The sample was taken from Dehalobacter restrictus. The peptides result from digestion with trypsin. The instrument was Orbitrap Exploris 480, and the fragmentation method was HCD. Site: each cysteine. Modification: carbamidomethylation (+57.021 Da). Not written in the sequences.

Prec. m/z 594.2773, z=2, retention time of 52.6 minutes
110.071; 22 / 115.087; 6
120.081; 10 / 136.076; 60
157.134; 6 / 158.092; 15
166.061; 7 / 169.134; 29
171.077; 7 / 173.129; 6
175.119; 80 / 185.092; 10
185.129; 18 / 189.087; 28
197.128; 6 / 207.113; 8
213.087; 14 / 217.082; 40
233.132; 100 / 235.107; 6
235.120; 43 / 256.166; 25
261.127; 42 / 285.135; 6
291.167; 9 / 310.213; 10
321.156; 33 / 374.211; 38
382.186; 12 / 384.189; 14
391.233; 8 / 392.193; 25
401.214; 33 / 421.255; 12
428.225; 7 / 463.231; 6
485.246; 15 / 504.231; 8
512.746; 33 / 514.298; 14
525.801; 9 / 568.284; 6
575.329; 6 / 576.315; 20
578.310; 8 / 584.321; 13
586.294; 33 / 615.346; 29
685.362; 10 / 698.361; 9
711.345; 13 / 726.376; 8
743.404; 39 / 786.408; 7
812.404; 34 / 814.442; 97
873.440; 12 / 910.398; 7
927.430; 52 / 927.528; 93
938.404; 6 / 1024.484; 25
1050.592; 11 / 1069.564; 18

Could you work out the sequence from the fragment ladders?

Precursor (2+) at m/z 594.2773: neutral mass 1186.540 Da.

y series | from C-terminus | start H2O + H+ (19.018):
y1 175.119: +156.101 = R
y3 421.255: +246.136 = a gap that may be F + V (this step gives no order)
y4 584.321: +163.066 = Y
y5 698.361: +114.040 = N
y6 812.404: +114.043 = N
y7 927.430: +115.026 = D
y8 1024.484: +97.054 = P
Interval from the last y ion to the full peptide (MH+): 163.06 = Y

These steps get as far as YPDNNY[246.136]R, leaving the gaps open.

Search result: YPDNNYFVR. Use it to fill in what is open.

- FV: calculated 246.137, observed 246.136
The whole peptide comes to 1186.541 Da, against 1186.540 measured.

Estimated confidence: very strong, 99%
Peak labels:
mz,ion
175.119,y1
136.076,imm Y
927.430,y7
812.404,y6
512.746,y8^2
1024.484,y8
158.092,y1-NH3
584.321,y4
421.255,y3
120.081,imm F
698.361,y5
504.231,y8-NH3^2
910.398,y7-NH3
Looks chimeric with: M[Oxidation]ILAQTLPER/2 at m/z 594.33, with b2 261.127, b3 374.211, y3 401.214, y4 514.298, y5 615.346, y6 743.404, y7 814.442, y8 927.528